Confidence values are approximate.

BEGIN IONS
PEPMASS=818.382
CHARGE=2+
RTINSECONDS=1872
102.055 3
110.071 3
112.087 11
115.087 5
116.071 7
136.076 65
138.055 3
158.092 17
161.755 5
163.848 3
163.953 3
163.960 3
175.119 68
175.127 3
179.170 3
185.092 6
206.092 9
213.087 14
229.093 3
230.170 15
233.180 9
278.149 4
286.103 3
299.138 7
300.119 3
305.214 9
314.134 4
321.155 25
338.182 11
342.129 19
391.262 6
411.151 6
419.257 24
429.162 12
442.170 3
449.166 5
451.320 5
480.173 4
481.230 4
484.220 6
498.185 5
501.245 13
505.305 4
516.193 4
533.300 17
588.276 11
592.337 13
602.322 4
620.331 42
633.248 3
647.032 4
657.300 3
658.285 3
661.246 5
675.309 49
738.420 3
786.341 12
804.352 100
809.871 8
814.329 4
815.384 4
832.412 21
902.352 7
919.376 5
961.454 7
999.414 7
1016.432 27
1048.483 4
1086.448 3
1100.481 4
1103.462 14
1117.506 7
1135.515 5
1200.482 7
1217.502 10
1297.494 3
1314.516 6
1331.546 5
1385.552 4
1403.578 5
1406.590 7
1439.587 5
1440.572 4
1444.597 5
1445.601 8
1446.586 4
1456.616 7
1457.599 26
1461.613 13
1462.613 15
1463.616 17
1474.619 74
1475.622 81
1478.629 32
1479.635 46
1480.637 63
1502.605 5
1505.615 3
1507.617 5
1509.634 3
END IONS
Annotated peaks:
175.119	y1 +R
338.182	y2 +Y
501.245	y3 +Y
588.276	y4 +S
675.309	y5 +S
804.352	y6 +E
919.376	y7 +D
1016.432	y8 +P
1103.462	y9 +S
1217.502	y10 +N
419.257	b1 +[TMTpro]-N
533.300	b2 +N
620.331	b3 +S
832.412	b5 +PD
961.454	b6 +E
1048.483	b7 +S
1135.515	b8 +S
158.092	y1-17
321.155	y2-17
484.220	y3-17
657.300	y5-18
658.285	y5-17
786.341	y6-18
902.352	y7-17
1200.482	y10-17
602.322	b3-18
815.384	b5-17
1117.506	b8-18
391.262	a1
505.305	a2
592.337	a3
809.871	p-17^2
185.092	internal-SP
213.087	internal-PD
300.119	internal-SPD
342.129	internal-PDE
429.162	internal-SPDE
516.193	internal-PDESS
102.055	E immonium
112.087	R-17 immonium
136.076	Y immonium
305.214	whole tag
Suggested sequence: [TMTpro]-NNSPDESSYYR (99%)
PTMs: a TMTpro tag on the N-terminus; Formula: C63[13C]7H103N17[15N]2O26; Bonds covered: 10 of 10; Neutral mass: 1634.749 Da; Order taken from the database: none

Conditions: Material from Homo sapiens was analysed. Experimental condition: strain: PC3; fraction: 18. Peptides were produced with trypsin as the protease. The mass spectrometer used was Q Exactive, with HCD as the fragmentation method.